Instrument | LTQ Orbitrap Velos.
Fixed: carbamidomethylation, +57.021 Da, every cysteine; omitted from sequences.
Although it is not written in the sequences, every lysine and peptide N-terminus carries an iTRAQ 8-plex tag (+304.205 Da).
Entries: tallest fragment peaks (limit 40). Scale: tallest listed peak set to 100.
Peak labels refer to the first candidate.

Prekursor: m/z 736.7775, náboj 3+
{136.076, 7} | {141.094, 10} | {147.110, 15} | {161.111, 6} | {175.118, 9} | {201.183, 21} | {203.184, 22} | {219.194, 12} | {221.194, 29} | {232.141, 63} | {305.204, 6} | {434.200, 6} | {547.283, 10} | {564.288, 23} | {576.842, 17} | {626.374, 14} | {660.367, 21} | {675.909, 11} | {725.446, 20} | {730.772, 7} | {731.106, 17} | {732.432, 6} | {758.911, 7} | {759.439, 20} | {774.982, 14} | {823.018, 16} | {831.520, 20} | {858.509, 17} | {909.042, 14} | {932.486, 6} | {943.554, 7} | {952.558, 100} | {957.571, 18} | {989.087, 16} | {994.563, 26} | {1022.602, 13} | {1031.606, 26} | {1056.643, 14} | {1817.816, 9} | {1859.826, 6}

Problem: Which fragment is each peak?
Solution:
- y1, 175.118
- y2, 232.141
- y4, 434.200
- y5, 547.283
- b3, 564.288
- b6++, 576.842
- b7++, 626.374
- y6, 660.367
- b8++, 675.909
- b9++, 725.446
- p-H2O+++, 730.772
- p-NH3+++, 731.106
- y7, 759.439
- b10++, 774.982
- y13++, 823.018
- b11++, 831.520
- y8, 858.509
- y15++, 909.042
- y9, 957.571
- b14++, 989.087
- y10, 1056.643

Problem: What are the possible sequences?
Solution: SGDVGKVVVVLISDGR [near certain]

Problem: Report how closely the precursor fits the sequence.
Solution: The theoretical value, m/z 736.7772, yields a relative error of +0.4 ppm.

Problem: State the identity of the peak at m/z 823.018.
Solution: m/z 823.018 is due to y13++, that is, the last 13 residues (VGKVVVVLISDGR), charge 2+.

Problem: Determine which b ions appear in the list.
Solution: b3, b6, b7, b8, b9, b10, b11 and b14.

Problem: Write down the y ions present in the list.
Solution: y1, y2, y4, y5, y6, y7, y8, y9, y10, y13 and y15.